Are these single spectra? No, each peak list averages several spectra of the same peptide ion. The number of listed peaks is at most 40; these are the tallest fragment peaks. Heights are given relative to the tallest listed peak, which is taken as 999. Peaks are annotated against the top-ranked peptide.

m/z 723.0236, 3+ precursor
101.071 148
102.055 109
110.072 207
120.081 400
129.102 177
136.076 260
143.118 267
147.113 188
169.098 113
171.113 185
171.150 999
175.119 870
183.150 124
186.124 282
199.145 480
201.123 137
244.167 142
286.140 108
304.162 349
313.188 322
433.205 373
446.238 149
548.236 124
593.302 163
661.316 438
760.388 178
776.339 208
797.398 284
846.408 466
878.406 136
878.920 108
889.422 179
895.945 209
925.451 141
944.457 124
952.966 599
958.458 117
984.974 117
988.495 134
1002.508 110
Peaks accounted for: 175.119 [y1+] | 304.162 [y2+] | 433.205 [y3+] | 548.236 [y4+] | 661.316 [y5+] | 776.339 [y6+] | 889.422 [y7+] | 988.495 [y8+] | 878.406 [y15++] | 984.974 [y17++] | 199.145 [b2+] | 313.188 [b3+] | 846.408 [y15-CH4SO++] | 952.966 [y17-CH4SO++] | 171.150 [a2+] | 102.055 [Imm-E] | 878.920 [y15++ isotope]
Peptide: VVNVGDVVEVM[Oxidation]VLDIDEER plus a sodium ion in place of a proton (+21.982 Da), site not determined (confidence 99%)
Protein match: Small ribosomal subunit protein bS1 (rpsA, P0AG67)
Species: Escherichia coli

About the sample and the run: The sample analysed here came from Escherichia coli. Fragment ions were generated by HCD.